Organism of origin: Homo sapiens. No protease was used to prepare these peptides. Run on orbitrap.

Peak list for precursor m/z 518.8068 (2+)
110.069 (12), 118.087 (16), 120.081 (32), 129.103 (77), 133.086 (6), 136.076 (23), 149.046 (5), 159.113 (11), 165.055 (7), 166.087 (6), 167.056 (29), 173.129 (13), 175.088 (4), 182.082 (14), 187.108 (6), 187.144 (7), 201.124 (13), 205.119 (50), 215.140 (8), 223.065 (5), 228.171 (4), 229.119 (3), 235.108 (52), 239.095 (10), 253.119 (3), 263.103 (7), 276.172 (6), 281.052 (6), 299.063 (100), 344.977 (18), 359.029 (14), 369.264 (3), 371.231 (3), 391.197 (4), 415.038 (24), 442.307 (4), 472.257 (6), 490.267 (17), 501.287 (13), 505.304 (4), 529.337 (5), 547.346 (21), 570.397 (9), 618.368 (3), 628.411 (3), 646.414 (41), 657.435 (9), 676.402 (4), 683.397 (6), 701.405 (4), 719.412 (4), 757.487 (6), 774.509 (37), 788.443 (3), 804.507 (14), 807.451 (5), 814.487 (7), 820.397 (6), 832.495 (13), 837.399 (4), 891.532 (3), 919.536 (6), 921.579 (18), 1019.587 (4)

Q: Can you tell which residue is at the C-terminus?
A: Valine, i.e. V.

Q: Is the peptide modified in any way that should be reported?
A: Modifications to report: none.

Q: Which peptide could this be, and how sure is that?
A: DFKVKTISV [99%]

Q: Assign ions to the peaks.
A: 118.087 (y1 +V) | 205.119 (y2 +S) | 547.346 (y5 +KTI) | 646.414 (y6 +V) | 774.509 (y7 +K) | 921.579 (y8 +F) | 263.103 (b2 +DF) | 391.197 (b3 +K) | 490.267 (b4 +V) | 618.368 (b5 +K) | 719.412 (b6 +T) | 832.495 (b7 +I) | 919.536 (b8 +S) | 187.108 (y2-H2O) | 529.337 (y5-H2O) | 628.411 (y6-H2O) | 757.487 (y7-NH3) | 472.257 (b4-H2O) | 701.405 (b6-H2O) | 814.487 (b7-H2O) | 235.108 (a2) | 891.532 (a8) | 173.129 (int(IS-CO)) | 187.144 (int(TI-CO)) | 201.124 (int(IS)) | 215.140 (int(TI)) | 228.171 (int(KV)) | 276.172 (int(FK)) | 120.081 (imm. F)

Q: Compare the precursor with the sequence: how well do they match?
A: Expected m/z 518.8055; deviation +2.5 ppm.

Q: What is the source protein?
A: Ras-related protein Rab-18 (RAB18, Q9NP72), residues 44 to 52.

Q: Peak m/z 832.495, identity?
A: The ion b7 gives the peak at m/z 832.495; it corresponds to the first 7 residues (DFKVKTI), charge 1+.